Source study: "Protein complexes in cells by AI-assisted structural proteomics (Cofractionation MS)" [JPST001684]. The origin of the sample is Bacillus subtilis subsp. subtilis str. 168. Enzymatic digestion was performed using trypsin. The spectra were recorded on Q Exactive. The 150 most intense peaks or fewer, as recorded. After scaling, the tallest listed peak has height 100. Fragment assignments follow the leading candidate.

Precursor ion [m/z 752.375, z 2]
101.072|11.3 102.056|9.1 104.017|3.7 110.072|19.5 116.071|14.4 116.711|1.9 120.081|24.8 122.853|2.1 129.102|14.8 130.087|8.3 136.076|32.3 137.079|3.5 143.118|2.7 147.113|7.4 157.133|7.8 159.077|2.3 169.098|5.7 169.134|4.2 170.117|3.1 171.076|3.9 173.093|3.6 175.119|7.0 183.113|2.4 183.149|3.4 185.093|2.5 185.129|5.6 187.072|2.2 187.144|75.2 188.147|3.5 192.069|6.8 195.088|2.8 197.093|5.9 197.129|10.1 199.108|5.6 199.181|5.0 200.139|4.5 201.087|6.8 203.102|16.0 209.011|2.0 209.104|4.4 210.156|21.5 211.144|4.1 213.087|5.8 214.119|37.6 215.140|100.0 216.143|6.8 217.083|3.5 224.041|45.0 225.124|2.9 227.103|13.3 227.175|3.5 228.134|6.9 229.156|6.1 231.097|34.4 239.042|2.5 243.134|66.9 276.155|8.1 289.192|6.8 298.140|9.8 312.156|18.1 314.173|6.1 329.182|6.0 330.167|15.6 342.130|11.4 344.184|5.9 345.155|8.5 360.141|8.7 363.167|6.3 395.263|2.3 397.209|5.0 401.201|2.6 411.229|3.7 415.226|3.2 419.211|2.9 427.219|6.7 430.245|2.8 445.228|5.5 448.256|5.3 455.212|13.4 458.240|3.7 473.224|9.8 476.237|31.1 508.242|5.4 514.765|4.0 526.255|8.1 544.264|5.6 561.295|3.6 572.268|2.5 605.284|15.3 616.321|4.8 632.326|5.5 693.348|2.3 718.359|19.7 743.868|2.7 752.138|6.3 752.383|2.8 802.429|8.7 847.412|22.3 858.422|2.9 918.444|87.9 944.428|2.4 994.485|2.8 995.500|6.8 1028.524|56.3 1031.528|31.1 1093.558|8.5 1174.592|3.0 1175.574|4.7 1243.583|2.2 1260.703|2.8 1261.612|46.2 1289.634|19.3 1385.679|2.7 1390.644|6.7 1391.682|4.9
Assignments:
imm(E)	102.056
y1-H2O	129.102
y1-NH3	130.087
y1	147.113
internal-IA-CO	157.133
internal-EG-CO	159.077
internal-AE-CO	173.093
internal-IA	185.129
internal-EG	187.072
internal-AE	201.087
internal-SE[Methyl]-CO	203.102
internal-SE[Methyl]-H2O	213.087
a2	215.140
a2 13C	216.143
internal-ES	217.083
b2-H2O	225.124
internal-SE[Methyl]	231.097
b2	243.134
y2	276.155
b3-H2O	312.156
internal-IAE	314.173
b3	330.167
internal-ESE[Methyl]-H2O	342.130
internal-SE[Methyl]I	344.184
internal-ESE[Methyl]	360.141
y3-H2O	401.201
y3	419.211
a4	445.228
b4-H2O	455.212
b4	473.224
y4	476.237
y5	605.284
y6	718.359
parent-NH3^2	743.868
y7	847.412
y8	918.444
b9	1028.524
y9	1031.528
y10	1174.592
y11-H2O	1243.583
y11	1261.612
y12	1390.644
Best candidate: IESE[Methyl]IAELEGE[Methyl]EK (85%)
Theoretical neutral mass: 1502.7352 Da
Taxon: Bacillus subtilis